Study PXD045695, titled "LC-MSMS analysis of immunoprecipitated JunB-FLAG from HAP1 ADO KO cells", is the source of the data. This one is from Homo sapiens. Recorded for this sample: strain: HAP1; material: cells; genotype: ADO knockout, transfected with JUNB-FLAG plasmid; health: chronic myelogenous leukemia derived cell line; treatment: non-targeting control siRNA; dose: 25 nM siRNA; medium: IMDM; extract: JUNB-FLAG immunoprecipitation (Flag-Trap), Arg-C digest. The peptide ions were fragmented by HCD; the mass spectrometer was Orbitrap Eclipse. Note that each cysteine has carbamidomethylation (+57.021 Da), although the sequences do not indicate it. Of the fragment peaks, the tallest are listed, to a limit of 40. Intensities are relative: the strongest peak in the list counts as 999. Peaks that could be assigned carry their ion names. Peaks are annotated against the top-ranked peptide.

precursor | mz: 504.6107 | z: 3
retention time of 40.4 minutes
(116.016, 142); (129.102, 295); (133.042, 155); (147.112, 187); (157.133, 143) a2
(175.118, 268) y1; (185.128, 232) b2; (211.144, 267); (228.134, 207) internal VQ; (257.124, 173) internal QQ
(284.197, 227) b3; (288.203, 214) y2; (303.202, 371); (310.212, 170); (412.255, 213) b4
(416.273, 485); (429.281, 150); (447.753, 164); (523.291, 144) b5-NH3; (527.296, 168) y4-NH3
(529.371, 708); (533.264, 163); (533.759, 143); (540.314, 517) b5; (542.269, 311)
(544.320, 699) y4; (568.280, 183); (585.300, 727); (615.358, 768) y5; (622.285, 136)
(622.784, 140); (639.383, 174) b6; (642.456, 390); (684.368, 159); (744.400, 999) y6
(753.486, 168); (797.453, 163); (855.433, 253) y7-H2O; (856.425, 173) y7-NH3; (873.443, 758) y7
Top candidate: LAVQQVEEAQQLR
Est. probability: 0.99
Close rivals: none found
Modifications: none
Formula: C64H110N20O22
Error: -0.1 ppm
Matched intensity: 52%
Backbone bonds with an ion: 10 of 12
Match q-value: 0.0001
Source protein: Golgi integral membrane protein 4 (GOLIM4, O00461)
Residues: 416-428
Neutral mass: 1510.810 Da